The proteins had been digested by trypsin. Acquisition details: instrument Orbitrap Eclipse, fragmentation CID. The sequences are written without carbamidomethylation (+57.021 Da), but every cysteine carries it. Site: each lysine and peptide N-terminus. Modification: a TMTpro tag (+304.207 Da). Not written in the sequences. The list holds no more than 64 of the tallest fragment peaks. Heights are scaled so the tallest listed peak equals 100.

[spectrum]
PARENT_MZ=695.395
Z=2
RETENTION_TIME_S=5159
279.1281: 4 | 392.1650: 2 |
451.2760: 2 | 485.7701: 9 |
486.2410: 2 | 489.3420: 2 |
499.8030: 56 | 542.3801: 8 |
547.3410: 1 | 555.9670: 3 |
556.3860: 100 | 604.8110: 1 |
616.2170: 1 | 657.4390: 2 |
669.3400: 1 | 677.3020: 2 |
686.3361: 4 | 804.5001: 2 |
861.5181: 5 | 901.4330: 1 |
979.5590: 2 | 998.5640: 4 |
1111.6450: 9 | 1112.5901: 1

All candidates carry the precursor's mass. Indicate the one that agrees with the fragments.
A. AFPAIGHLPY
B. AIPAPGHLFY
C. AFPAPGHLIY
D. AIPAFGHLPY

D, sequence AIPAFGHLPY. Match counts for b and y ions: 6 for A, 3 for B, 0 for C and 9 for D.

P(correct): 0.99
Interpreted peaks: 499.8030 b7++; 1111.6450 b8; 861.5181 b6; 998.5640 b7; 279.1281 y2; 489.3420 b2; 804.5001 b5; 657.4390 b4; 901.4330 y8; 547.3410 b8-H2O++